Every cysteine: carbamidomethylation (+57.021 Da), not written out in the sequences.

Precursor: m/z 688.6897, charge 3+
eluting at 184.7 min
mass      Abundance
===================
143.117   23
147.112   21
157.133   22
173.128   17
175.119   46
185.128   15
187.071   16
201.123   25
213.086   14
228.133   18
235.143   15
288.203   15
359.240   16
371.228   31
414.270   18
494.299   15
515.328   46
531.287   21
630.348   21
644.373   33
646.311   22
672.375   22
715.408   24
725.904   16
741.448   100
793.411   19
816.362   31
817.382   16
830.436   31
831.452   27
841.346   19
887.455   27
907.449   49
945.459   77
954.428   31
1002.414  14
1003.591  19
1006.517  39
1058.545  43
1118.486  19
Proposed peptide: KEISTAYNVLDDEAGVALR
Confidence: 98%
Molecular formula: C89H146N24O32; Precursor error: -3.0 ppm; Intensity explained: 51%; Backbone bonds with an ion: 12 of 18; Precursor neutral mass: 2063.047 Da
Marked peaks:
  175.119 y(1)
  288.203 y(2)
  359.240 y(3)
  515.328 y(5)
  715.408 y(7)
  830.436 y(8)
  945.459 y(9)
  1058.545 y(10)
  371.228 b(3)
  630.348 b(6)
  793.411 b(7)
  907.449 b(8)
  1006.517 b(9)
  157.133 internal-AL-CO
  173.128 internal-IS-CO
  185.128 internal-AL
  201.123 internal-IS
  228.133 internal-AGV

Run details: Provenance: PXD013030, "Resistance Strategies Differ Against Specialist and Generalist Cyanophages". Recorded for this sample: organism: Synechococcus; treatment: cyanophage infection. The protease used was trypsin. Instrument: Q Exactive, HCD.